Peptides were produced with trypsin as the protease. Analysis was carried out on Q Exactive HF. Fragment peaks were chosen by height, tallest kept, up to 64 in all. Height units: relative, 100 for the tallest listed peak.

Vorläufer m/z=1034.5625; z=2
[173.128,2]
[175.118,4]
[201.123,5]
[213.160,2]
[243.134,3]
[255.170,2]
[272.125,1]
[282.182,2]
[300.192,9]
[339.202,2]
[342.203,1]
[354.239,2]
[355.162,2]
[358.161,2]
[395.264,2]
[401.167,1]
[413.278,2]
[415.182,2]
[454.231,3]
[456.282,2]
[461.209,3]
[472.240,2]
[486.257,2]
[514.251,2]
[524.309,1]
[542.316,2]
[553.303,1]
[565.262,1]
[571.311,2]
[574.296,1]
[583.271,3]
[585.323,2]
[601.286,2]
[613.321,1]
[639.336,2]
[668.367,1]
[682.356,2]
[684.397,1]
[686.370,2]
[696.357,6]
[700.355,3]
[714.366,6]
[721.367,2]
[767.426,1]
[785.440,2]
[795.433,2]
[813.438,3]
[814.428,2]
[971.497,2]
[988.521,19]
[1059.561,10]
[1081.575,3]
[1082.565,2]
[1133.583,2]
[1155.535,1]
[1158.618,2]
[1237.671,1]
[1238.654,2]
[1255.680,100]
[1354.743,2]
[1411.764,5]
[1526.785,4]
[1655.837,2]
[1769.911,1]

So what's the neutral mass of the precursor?
Mass (neutral) 2067.110 Da, computed as (m/z − 1.00728) × 2.

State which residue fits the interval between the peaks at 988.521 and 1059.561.
It works out to 71.040, which fits alanine (A) (residue mass 71.037).

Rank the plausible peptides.
SLVLEDGVPVAPGLFIGNDR
Conf.: confident, 99%
Other candidates: n/a

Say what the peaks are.
173.128 = a2 | 175.118 = y1 | 201.123 = b2 | 213.160 = LV internal | 243.134 = LE internal | 272.125 = DGV internal | 282.182 = b3-H2O | 300.192 = b3 | 339.202 = APGL internal | 342.203 = VLE internal | 358.161 = LED internal | 395.264 = b4-H2O | 401.167 = EDGV internal | 413.278 = b4 | 415.182 = LEDG internal | 461.209 = y4 | 524.309 = b5-H2O | 542.316 = b5 | 571.311 = y11-NH3 2+ | 574.296 = y5 | 639.336 = b6-H2O | 686.370 = a7 | 696.357 = b7-H2O | 714.366 = b7 | 721.367 = y6 | 785.440 = a8 | 795.433 = b8-H2O | 813.438 = b8 | 971.497 = y9-NH3 | 988.521 = y9 | 1059.561 = y10 | 1158.618 = y11 | 1237.671 = y12-H2O | 1238.654 = y12-NH3 | 1255.680 = y12 | 1354.743 = y13 | 1411.764 = y14 | 1526.785 = y15 | 1655.837 = y16